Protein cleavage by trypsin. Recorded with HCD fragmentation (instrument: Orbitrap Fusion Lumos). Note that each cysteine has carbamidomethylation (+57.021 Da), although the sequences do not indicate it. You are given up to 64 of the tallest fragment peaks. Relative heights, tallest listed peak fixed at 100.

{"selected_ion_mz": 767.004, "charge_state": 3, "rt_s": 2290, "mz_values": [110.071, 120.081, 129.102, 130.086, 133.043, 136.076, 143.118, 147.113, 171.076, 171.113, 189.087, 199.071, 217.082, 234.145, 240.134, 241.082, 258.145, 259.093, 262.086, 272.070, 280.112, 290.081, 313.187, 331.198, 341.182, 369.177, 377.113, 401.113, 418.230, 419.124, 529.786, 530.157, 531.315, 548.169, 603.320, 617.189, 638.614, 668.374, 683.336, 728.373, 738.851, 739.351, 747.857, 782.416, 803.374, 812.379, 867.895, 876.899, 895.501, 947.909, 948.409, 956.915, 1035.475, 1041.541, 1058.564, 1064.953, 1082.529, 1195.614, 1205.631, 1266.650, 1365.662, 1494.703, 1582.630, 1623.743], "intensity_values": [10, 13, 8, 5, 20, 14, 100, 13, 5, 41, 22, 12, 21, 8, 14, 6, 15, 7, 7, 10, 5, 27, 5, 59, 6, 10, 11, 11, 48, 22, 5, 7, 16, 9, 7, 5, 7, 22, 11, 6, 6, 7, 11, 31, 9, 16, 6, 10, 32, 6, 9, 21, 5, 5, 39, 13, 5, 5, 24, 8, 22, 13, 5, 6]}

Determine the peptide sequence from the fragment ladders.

Precursor (3+) at m/z 767.004: neutral mass 2297.990 Da.

y ions: C-terminus first, starting mass water plus a proton (19.018):
y1 147.113: +128.095 = K
y2 234.145: +87.032 = S
y3 331.198: +97.053 = P
y4 418.230: +87.032 = S
y5 531.315: +113.085 = L/I
y6 668.374: +137.059 = H
y7 782.416: +114.042 = N
y8 895.501: +113.085 = L/I
y9 1058.564: +163.063 = Y
y10 1205.631: +147.067 = F
y11 1365.662: +160.031 = C(+57.02)
y12 1494.703: +129.041 = E
y13 1623.743: +129.040 = E
Final y -> MH+: 675.25 = unidentified residues

The b series is read from the N-terminus and starts from a proton (1.007):
b2 171.113: +170.106 = a gap, perhaps A + V, or G + L/I
b3 258.145: +87.032 = S

b 258.145 plus y 1623.743 differs from the neutral mass plus two protons by 418.12 = unidentified residues

What the steps support is <gap 170.106>S<gap 418.12>EECFYLNHLSPSK; they leave the rest open. Leu and Ile weigh the same, so both are written L.

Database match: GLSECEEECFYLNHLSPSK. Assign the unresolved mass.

GL accounts for the 170.106 gap (calc. 170.106).
EC[Carbamidomethyl]E accounts for the 418.12 gap (calc. 418.116).
Calculated mass 2297.993 Da; observed 2297.990 Da.

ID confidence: 0.99
Interpreted peaks:
immonium H: 110.071
immonium F: 120.081
y1-H2O: 129.102
y1-NH3: 130.086
immonium C(cam): 133.043
immonium Y: 136.076
a2: 143.118
y1: 147.113
b2: 171.113
internal-SE-CO: 189.087
internal-SE-H2O: 199.071
internal-SE: 217.082
y2: 234.145
b3-H2O: 240.134
internal-EE-H2O: 241.082
b3: 258.145
internal-EE: 259.093
internal-EC-CO: 262.086
internal-EC-H2O: 272.070
internal-EC: 290.081
y3-H2O: 313.187
y3: 331.198
b4-H2O: 369.177
internal-SEC: 377.113
internal-ECE-H2O: 401.113
y4: 418.230
internal-ECE: 419.124
y9^2+: 529.786
y5: 531.315
internal-ECEE: 548.169
y10^2+: 603.320
y6: 668.374
y11^2+: 683.336
y12-H2O^2+: 738.851
y12-H2O^2+ isotope: 739.351
y12^2+: 747.857
y7: 782.416
y13-H2O^2+: 803.374
y13^2+: 812.379
y14-H2O^2+: 867.895
y14^2+: 876.899
y8: 895.501
y15-H2O^2+: 947.909
y15-NH3^2+: 948.409
y15^2+: 956.915
y9-NH3: 1041.541
y9: 1058.564
y17^2+: 1064.953
y10: 1205.631
y11: 1365.662
y12: 1494.703
y13: 1623.743